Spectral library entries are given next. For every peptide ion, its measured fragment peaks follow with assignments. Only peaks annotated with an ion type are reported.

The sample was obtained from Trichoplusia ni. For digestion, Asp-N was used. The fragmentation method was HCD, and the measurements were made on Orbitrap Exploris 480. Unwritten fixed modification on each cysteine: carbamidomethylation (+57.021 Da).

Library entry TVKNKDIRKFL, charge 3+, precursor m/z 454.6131
120.081 14 F immonium
132.102 10 y1
173.129 100 a2
201.124 10 b2
243.146 7 internal KN
279.171 7 y2
282.187 7 y4++
338.729 57 y5++
371.241 4 internal KNK
398.289 8 internal IRK
443.261 4 b4
448.610 4 parent-H2O+++
460.290 5 y7++
486.268 6 internal KNKD
508.799 6 y8-NH3++
517.313 15 y8++
517.812 17 y8++ isotope
545.360 4 y4-H2O
563.368 18 y4
572.355 6 y9-H2O++
572.847 16 y9-NH3++
581.359 64 y9++
630.898 8 y10++
668.375 10 b6-H2O
676.451 20 y5
686.385 12 b6
791.480 12 y6
919.578 13 y7
1033.616 16 y8
Estimated probability: 0.99

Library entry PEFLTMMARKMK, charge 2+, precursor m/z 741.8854
120.081 10 F immonium
129.103 15 y1-H2O
130.087 4 y1-NH3
147.113 11 y1
199.108 47 a2
227.103 100 b2
233.165 7 internal FL-CO
261.160 4 internal FL
277.118 6 internal EF
278.153 6 y2
374.171 66 b3
406.248 4 y3
459.261 11 a4
487.253 9 b4
498.761 4 y8++
555.302 4 y9++
562.349 6 y4
570.292 7 b5-H2O
588.303 5 b5
603.312 8 b10++
616.357 3 y5-NH3
628.838 22 y10++
633.386 13 y5
668.833 11 b11++
684.358 3 y11-H2O++
693.360 10 y11++
732.880 10 parent-H2O++
747.397 2 y6-NH3
764.428 31 y6
878.441 3 y7-NH3
895.468 43 y7
978.503 6 y8-H2O
996.516 89 y8
1077.523 3 b9
1091.589 3 y9-H2O
1092.577 5 y9-NH3
1109.600 47 y9
1205.608 9 b10
1238.663 3 y10-H2O
1239.641 8 y10-NH3
1256.669 60 y10
1336.664 4 b11
1385.711 23 y11
Estimated probability: 0.99